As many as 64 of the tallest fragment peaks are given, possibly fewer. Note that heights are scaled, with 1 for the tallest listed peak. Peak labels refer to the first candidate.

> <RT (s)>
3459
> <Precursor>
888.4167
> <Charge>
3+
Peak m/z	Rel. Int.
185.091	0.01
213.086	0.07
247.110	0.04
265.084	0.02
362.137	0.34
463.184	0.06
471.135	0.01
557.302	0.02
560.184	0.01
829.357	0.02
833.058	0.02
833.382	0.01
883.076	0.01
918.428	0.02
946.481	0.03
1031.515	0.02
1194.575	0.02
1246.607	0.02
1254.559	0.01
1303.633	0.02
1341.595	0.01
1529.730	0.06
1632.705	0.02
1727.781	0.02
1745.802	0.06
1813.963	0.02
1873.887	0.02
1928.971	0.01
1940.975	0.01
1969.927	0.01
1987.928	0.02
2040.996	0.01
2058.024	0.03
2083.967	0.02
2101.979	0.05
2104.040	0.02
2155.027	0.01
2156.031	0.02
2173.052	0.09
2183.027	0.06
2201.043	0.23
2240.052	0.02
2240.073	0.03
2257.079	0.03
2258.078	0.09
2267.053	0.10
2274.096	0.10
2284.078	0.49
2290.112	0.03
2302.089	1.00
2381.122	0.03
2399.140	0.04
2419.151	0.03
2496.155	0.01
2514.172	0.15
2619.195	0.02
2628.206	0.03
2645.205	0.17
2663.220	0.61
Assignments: y2 at 265.084, y3 at 362.137, y4 at 463.184, y8 at 918.428, y9 at 1031.515, y10 at 1194.575, y16 at 1940.975, y17 at 2104.040, y19 at 2290.112, y20 at 2419.151, b5 at 560.184, b10 at 1254.559, b11 at 1341.595, b13 at 1632.705, b14 at 1745.802, b15 at 1873.887, b16 at 1987.928, b17 at 2101.979, b18 at 2201.043, b19 at 2302.089, b20 at 2399.140, b21 at 2514.172, b4-H2O at 471.135, b14-H2O at 1727.781, b16-H2O at 1969.927, b17-H2O at 2083.967, b18-H2O at 2183.027, b19-H2O at 2284.078, b20-H2O at 2381.122, b21-H2O at 2496.155, a18 at 2173.052, a19 at 2274.096, precursor at 2663.220, internal PD-CO at 185.091, internal PD at 213.086
Peptide call: EDEDAYKKQFSQYIKNNVTPDM
Assignment confidence: 0.99
Also possible: none close
Mods: none
Chemical formula: C116H175N29O41S
Bond coverage: 16 of 21
Order not fixed by the main ion series: E1-D2, D4-A5, K7-F10

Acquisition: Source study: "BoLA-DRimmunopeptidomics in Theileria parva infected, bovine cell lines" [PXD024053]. Sample: Bos taurus. The experiment did not involve protease digestion of the sample.